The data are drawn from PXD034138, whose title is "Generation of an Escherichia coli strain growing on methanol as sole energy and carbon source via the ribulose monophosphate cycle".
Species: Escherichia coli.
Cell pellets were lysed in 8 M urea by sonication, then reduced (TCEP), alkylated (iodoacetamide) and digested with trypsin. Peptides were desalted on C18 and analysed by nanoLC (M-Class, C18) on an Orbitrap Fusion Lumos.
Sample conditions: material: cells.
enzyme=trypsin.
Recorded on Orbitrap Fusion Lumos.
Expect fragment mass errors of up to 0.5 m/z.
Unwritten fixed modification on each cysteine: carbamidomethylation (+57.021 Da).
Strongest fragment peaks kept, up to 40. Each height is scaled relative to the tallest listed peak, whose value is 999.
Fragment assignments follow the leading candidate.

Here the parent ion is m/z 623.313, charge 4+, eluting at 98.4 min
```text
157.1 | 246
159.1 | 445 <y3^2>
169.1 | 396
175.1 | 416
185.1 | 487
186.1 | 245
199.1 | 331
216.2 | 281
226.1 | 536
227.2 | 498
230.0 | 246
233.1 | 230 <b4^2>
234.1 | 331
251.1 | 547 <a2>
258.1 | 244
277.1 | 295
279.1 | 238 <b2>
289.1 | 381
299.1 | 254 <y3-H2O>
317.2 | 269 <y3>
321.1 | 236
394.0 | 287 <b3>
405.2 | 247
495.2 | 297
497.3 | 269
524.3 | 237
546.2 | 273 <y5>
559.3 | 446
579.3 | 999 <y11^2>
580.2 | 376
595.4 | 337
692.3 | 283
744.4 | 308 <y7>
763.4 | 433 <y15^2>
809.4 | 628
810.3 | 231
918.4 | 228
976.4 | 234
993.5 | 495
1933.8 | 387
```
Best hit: YDDACDPKQAVAVANKVVNDGIK
P(correct): 90%
Next best: -
PTMs: only the fixed ones
Monoisotopic mass: 2489.2220 Da
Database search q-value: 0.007
Neutral mass: 2489.223 Da
Residues whose order the peaks leave open: Y1-D2, C5-K8, Q9-A12, V13-K16, N19-D20, G21-K23